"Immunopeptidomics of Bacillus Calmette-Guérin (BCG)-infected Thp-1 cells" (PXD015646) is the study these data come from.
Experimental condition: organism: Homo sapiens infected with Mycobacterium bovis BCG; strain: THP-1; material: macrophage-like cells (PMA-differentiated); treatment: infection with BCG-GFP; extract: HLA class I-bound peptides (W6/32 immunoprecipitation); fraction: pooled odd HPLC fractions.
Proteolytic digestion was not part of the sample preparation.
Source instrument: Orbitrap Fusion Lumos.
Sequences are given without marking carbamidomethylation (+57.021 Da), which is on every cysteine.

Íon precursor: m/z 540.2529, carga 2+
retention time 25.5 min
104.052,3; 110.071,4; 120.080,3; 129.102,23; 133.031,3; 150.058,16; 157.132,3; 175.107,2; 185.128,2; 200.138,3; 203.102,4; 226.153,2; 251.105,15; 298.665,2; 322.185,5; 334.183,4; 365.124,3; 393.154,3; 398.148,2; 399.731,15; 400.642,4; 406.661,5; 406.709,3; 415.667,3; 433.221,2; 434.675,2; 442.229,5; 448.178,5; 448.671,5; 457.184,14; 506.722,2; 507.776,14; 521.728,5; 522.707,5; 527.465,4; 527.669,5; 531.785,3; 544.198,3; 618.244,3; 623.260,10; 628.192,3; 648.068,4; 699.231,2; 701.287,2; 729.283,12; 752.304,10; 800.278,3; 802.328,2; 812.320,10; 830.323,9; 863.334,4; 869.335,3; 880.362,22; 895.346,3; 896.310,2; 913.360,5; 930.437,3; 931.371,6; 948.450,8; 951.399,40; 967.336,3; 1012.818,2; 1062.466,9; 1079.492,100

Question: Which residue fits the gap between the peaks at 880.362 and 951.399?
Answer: The residue mass of alanine (A) is 71.037, which matches the gap of 71.037.

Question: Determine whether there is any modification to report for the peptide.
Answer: No reportable modification.

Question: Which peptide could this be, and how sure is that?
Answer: KAQEGMREM
Estimated probability: 0.99

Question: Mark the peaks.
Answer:
* 1079.492 = precursor
* 951.399 = y8
* 880.362 = y7
* 150.058 = y1
* 752.304 = y6
* 623.260 = y5
* 863.334 = y7-NH3
* 104.052 = imm(M)
* 930.437 = b8
* 200.138 = b2

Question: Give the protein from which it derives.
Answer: Serine-protein kinase ATM (ATM, Q13315, Homo sapiens), residues 1126 to 1134.

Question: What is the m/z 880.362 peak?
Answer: mz=880.362; ion=y7; description=the last 7 residues (QEGMREM), charge 1+

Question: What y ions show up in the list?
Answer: y1, y5, y6, y7 and y8.

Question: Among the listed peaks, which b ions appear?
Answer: b2 and b8.